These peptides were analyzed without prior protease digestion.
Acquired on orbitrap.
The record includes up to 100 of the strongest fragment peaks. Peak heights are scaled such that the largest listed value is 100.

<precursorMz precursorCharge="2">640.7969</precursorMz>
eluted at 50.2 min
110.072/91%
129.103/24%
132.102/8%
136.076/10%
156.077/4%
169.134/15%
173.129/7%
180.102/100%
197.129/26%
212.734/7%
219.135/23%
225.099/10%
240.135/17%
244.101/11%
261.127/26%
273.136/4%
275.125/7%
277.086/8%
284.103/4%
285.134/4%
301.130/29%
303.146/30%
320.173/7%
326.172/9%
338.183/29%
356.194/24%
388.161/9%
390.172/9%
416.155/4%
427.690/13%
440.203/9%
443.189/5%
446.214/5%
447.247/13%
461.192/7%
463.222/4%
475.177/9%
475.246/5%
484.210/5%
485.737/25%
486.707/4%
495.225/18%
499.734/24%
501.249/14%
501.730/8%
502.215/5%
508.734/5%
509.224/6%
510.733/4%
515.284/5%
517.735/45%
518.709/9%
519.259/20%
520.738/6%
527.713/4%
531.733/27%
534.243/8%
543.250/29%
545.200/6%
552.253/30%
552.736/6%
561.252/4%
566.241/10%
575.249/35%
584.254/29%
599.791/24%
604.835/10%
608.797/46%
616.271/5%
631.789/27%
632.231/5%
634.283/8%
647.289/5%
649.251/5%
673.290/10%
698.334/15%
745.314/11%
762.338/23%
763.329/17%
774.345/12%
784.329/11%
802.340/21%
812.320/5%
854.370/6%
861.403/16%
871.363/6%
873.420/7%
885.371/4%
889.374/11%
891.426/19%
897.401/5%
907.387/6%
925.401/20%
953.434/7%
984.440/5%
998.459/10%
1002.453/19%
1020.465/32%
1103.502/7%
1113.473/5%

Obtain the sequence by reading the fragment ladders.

For the precursor at m/z 640.7969 in charge state 2+, the neutral mass is 1279.579 Da.

Take water plus a proton (19.018) as the start and read the y series from the C-terminus:
y1 132.102: +113.084 = L/I
y2 219.135: +87.033 = S
y3 356.194: +137.059 = H
y4 519.259: +163.065 = Y
y5 634.283: +115.024 = D
y6 763.329: +129.046 = E
y7 891.426: +128.097 = K
y8 1020.465: +129.039 = E
How far from the last y ion to MH+? 260.12 = maybe L/I + M(+15.99), or P + Y; order not shown

The b ions, taken from the N-terminus, build up from a proton (1.007):
b2 261.127: +260.120 = maybe L/I + M(+15.99), or P + Y; order not shown
b3 390.172: +129.045 = E
b? 762.338: +372.166 = a mass that would fit W + W
b? 925.401: +163.063 = Y
From: last b ion; to: whole peptide (MH+ - H2O); difference: 337.17 = residues left unassigned

Sequence with mass gaps: [260.120]EKEDYHSL. Leu and Ile weigh the same, so both are written L.

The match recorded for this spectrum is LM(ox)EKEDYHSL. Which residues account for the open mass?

- LM(ox): calculated 260.119, observed 260.120
Whole peptide: calculated 1279.575 Da, measured 1279.579.

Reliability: 0.99
Assigned peaks: 110.072 -> H immonium, 132.102 -> y1, 136.076 -> Y immonium, 197.129 -> b2-CH4SO, 219.135 -> y2, 261.127 -> b2, 326.172 -> b3-CH4SO, 338.183 -> y3-H2O, 356.194 -> y3, 388.161 -> int YHS, 390.172 -> b3, 416.155 -> int DYH, 446.214 -> y7^2, 501.249 -> y4-H2O, 501.730 -> y8-H2O^2, 502.215 -> int EKED, 510.733 -> y8^2, 519.259 -> y4, 531.733 -> b8^2, 545.200 -> int EDYH, 552.253 -> y9-CH4SO^2, 566.241 -> b9-H2O^2, 575.249 -> b9^2, 584.254 -> y9^2, 608.797 -> parent-CH4SO^2, 616.271 -> y5-H2O, 631.789 -> parent-H2O^2, 634.283 -> y5, 698.334 -> b6-CH4SO, 745.314 -> b6-NH3, 762.338 -> b6, 763.329 -> y6, 861.403 -> b7-CH4SO, 873.420 -> y7-H2O, 891.426 -> y7, 897.401 -> a7, 907.387 -> b7-H2O, 925.401 -> b7, 998.459 -> b8-CH4SO, 1002.453 -> y8-H2O, 1020.465 -> y8, 1103.502 -> y9-CH4SO